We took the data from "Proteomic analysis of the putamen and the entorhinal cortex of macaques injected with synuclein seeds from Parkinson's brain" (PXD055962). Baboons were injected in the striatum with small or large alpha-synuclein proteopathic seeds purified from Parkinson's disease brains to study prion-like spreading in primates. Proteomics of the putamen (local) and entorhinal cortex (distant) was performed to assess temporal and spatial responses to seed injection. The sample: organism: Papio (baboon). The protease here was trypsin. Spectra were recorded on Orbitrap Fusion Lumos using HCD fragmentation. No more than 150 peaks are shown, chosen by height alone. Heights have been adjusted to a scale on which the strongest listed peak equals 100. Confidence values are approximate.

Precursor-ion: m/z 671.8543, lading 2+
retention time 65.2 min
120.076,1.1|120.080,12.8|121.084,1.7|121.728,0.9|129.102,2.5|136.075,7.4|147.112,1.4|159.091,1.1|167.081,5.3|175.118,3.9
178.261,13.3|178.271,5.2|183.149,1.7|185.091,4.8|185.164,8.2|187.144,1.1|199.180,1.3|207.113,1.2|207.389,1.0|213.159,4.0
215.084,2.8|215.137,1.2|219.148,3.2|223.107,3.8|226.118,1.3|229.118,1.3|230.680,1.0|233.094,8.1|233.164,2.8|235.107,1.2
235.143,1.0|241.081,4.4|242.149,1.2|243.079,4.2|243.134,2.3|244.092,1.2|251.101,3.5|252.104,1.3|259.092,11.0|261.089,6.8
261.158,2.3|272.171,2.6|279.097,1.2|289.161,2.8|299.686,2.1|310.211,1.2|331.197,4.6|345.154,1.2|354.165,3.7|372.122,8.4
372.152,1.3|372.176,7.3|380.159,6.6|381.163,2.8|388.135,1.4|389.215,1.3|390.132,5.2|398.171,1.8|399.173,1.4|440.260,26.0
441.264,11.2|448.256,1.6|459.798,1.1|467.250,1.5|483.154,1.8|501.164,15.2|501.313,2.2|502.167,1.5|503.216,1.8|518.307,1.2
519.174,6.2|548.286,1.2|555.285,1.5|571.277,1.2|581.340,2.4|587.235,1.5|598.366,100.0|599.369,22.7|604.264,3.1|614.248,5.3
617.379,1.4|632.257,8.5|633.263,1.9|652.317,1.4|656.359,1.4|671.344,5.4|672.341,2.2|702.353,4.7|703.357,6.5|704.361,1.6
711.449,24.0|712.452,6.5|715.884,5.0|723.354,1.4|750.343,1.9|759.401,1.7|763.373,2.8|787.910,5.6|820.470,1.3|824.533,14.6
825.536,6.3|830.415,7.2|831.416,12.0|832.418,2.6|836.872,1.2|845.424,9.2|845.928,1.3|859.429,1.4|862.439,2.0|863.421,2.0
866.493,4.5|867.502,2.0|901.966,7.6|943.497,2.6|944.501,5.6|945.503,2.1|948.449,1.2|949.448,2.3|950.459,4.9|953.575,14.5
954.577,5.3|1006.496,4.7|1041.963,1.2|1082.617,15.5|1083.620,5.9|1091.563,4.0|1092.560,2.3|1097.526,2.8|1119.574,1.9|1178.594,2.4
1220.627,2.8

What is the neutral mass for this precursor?
Using (m/z − 1.00728) × 2, the mass is 1341.694 Da.

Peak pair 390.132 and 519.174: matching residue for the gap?
Observed 129.042, residue mass 129.043, matched to glutamate (E).

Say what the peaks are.
175.118: y(1) | 289.161: y(2) | 501.313: y(4) | 598.366: y(5) | 299.686: y(5)++ | 711.449: y(6) | 824.533: y(7) | 953.575: y(8) | 1082.617: y(9) | 261.089: b(2) | 390.132: b(3) | 519.174: b(4) | 632.257: b(5) | 581.340: y(5)-NH3 | 243.079: b(2)-H2O | 372.122: b(3)-H2O | 501.164: b(4)-H2O | 614.248: b(5)-H2O | 233.094: a(2) | 604.264: a(5) | 185.164: LV-CO internal | 213.159: LV internal | 215.137: EL-CO internal | 241.081: EE-H2O internal | 243.134: EL internal | 259.092: EE internal | 310.211: PLV internal | 354.165: EEL-H2O internal | 372.176: EEL internal | 503.216: MEEL internal | 502.167: b(4)-H2O 13C | 599.369: y(5) 13C | 633.263: b(5) 13C | 712.452: y(6) 13C | 825.536: y(7) 13C | 954.577: y(8) 13C | 1083.620: y(9) 13C

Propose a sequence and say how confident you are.
EMEELIPLVNR [almost certain, 99%]

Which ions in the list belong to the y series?
y1, y2, y4, y5, y6, y7, y8 and y9.

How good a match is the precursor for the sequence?
Calc. m/z 671.8554, error -1.6 ppm.

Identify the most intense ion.
It is y(5) at m/z 598.366: the last 5 residues (PLVNR), charge 1+.

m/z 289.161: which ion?
The signal at m/z 289.161 is annotated y(2): the last 2 residues (NR), charge 1+.